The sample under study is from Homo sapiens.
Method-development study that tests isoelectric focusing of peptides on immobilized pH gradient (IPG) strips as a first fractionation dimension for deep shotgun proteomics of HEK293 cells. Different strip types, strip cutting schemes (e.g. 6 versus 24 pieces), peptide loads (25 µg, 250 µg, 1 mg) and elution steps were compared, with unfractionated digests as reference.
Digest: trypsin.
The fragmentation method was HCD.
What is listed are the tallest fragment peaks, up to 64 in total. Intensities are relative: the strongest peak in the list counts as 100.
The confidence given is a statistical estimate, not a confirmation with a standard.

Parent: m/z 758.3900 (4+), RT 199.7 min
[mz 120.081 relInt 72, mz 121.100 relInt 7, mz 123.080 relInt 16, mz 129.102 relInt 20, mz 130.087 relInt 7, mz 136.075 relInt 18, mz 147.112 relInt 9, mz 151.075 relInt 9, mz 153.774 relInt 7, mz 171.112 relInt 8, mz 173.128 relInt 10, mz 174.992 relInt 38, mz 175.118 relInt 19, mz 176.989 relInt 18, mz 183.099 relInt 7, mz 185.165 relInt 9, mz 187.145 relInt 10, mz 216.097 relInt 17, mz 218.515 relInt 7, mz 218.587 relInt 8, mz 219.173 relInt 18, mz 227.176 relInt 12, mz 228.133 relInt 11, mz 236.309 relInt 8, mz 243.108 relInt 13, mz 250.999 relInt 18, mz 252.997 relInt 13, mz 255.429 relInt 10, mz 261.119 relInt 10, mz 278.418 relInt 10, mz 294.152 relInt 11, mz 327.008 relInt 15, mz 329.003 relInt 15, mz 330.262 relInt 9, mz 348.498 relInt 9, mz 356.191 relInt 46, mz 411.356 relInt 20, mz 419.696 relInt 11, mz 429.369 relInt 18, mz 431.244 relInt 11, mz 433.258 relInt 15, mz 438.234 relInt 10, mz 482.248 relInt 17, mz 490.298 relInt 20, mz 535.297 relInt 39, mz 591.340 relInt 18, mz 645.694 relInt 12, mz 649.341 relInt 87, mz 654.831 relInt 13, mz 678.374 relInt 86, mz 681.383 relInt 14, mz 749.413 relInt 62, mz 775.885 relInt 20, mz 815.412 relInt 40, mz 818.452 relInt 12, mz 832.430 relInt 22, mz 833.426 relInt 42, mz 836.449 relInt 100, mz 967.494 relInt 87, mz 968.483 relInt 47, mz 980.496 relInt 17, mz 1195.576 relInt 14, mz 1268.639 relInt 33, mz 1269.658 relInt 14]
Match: [+43.0058]-LHIQNPSFSQINQLVSTIMSASTTTLR
Chance of being right: 90%
Alternatives: none found
Molecular formula: C130H216N38O43S
Theoretical neutral mass: 3029.5604 Da
Mass error: -9.7 ppm
Residues whose order the peaks leave open: L1-H2, I3-Q4, P6-S7, S9-Q10, N12-Q13, S16-I18, T24-L26
Annotation:
y8: 836.45
b5: 649.34
y9: 967.49
y6: 678.37
imm F: 120.08
y7: 749.41
int. IQN: 356.19
b7: 833.43
b7-H2O: 815.41
b4: 535.30
y12: 1268.64
b14²⁺: 832.43
y4: 490.30
a1: 129.10
b13²⁺: 775.89
y1: 175.12
y5: 591.34
int. SQ: 216.10
b8: 980.50
b10: 1195.58
int. QN: 243.11
b11²⁺: 654.83
y8-H2O: 818.45
int. IN: 228.13
b2: 294.15